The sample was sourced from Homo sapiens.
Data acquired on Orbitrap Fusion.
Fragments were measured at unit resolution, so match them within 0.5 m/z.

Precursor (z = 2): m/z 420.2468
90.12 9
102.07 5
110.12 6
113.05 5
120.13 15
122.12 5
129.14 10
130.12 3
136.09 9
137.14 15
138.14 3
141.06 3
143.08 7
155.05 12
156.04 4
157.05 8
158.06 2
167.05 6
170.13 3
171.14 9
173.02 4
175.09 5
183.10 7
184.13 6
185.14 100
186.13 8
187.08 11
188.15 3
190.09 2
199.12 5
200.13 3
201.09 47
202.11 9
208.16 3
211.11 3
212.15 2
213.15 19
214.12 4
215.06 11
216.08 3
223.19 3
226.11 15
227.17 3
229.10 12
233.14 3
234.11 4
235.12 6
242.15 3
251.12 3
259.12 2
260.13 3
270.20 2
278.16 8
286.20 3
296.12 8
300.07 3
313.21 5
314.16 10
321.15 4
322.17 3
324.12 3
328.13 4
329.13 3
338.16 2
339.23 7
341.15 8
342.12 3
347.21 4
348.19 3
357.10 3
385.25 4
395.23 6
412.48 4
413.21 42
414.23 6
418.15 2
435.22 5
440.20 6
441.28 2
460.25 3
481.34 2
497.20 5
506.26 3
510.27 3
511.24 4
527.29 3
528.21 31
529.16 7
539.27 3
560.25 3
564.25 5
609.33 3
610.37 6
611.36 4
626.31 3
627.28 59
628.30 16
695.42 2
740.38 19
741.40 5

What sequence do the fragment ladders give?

Since the precursor at m/z 420.2468 has charge 2+, its neutral mass is 838.479 Da.

y series from the C-terminal end, starting value H2O + H+ (19.018):
y? 314.16: +295.14 = a stretch that the mass alone does not identify
y? 413.21: +99.05 = V
y? 528.21: +115.00 = D
y? 627.28: +99.07 = V
y? 740.38: +113.10 = L/I
Intact peptide (MH+) less the final y ion: 99.11 = V

From these steps alone: VLVDV<295.14>. L = Leu or Ile.

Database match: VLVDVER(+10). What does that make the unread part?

- ER(+10): calculated 295.152, observed 295.14
Its calculated mass is 838.479 Da, and the precursor gives 838.479.

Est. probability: 0.99
Peak identities:
ion	m/z
y1-H2O	167.05
y1 or a2	185.14
b2	213.15
y2-H2O	296.12
y2	314.16
y3-H2O	395.23
y3	413.21
y3+i	414.23
y4-H2O	510.27
y4-NH3	511.24
y4	528.21
y4+i	529.16
y5-H2O	609.33
y5	627.28
y5+i	628.30
y6	740.38
y6+i	741.40